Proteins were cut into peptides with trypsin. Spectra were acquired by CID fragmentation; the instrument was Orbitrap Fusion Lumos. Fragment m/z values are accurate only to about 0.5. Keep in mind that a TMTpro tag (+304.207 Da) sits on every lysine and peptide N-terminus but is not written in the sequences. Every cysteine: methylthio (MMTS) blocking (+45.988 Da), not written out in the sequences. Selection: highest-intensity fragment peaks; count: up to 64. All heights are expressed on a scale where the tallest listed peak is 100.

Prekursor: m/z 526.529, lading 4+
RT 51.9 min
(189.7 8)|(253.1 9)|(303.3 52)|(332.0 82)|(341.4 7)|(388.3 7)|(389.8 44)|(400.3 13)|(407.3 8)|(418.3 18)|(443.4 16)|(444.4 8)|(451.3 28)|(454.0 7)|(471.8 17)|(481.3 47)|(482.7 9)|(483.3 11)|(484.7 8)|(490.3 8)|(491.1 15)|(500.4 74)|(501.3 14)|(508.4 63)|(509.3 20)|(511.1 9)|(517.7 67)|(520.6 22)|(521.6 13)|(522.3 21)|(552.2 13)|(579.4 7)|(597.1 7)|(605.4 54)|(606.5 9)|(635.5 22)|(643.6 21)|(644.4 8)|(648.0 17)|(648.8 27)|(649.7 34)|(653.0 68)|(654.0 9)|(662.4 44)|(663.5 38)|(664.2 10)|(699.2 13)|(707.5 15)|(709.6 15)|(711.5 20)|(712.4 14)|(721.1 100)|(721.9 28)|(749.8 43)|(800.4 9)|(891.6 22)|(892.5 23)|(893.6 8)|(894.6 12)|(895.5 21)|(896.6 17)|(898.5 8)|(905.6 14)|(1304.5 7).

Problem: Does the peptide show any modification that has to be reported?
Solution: No, none to report.

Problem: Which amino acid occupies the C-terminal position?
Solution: That is lysine (K).

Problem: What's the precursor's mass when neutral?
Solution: 2102.087 Da, calculated as (m/z − 1.00728) × 4.

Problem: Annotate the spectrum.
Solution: y1 +K at 451.3 | y2 +G at 508.4 | y3 +P at 605.4 | y3++ at 303.3 | y4 +G at 662.4 | y5++ +H at 400.3 | y10++ at 721.1 | b4++ at 389.8 | b7++ +MFT at 579.4 | b8 +F at 1304.5 | b8++ at 653.0 | b10++ +HG at 749.8 | b10+++ at 500.4 | y2-H2O at 490.3 | b5-NH3 at 892.5 | y4++ or b3++ at 332.0 | b9+++ or y10+++ at 481.3 | precursor-H2O++++ at 522.3 | y2 isotope at 509.3 | y3 isotope at 606.5 | b5-NH3 isotope at 893.6

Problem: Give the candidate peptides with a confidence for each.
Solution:
  RSDDMFTFHGPGK | very high

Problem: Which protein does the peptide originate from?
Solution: E3 SUMO-protein ligase RanBP2 (RANBP2, P49792), residues 1127 to 1139.

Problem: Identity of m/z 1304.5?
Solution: The ion b8 gives the peak at m/z 1304.5; it corresponds to the first 8 residues (RSDDMFTF), charge 1+.

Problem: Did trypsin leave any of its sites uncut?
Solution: Missed sites: 1, after R1.

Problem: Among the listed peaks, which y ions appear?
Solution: y1, y2, y3, y4, y5 and y10.